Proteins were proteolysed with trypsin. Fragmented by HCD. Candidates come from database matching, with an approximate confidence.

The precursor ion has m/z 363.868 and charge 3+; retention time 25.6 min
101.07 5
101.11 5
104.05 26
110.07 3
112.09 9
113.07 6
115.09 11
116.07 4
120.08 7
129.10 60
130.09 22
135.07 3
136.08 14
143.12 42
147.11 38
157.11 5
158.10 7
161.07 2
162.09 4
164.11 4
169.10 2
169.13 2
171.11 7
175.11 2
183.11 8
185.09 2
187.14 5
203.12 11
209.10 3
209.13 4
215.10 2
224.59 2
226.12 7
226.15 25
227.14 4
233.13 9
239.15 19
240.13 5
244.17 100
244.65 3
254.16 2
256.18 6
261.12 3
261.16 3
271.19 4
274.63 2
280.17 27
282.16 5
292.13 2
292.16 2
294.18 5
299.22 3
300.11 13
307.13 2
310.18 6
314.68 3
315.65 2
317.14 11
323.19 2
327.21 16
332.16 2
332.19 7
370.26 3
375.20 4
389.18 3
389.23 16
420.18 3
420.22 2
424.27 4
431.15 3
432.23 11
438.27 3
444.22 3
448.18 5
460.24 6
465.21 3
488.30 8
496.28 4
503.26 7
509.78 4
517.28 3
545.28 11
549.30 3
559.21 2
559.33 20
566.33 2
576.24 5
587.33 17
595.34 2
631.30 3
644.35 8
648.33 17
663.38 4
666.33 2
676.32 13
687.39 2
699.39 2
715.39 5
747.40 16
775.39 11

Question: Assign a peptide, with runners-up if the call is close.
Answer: AVRPYAGMPK
Assignment confidence: high

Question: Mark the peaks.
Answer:
  101.11 immonium K
  104.05 immonium M
  112.09 immonium R-NH3
  129.10 y1-H2O
  130.09 y1-NH3
  136.08 immonium Y
  143.12 a2
  147.11 y1
  164.11 b3++
  171.11 b2
  226.15 y2-H2O
  227.14 y2-NH3
  244.17 y2
  292.13 internal YAG
  299.22 a3
  327.21 b3
  332.16 internal PYA
  375.20 y3
  389.18 internal PYAG
  424.27 b4
  432.23 y4
  460.24 y8++
  503.26 y5
  509.78 y9++
  559.33 a5
  587.33 b5
  666.33 y6
  687.39 a7
  715.39 b7
Further peaks fit a co-eluting peptide: C(cam)RMQVDPQKYK, charge 4, m/z 363.93; its peaks: y2 310.18, b2 317.14, y3 438.27, b3 448.18, y4 566.33, b4 576.24, y5 663.38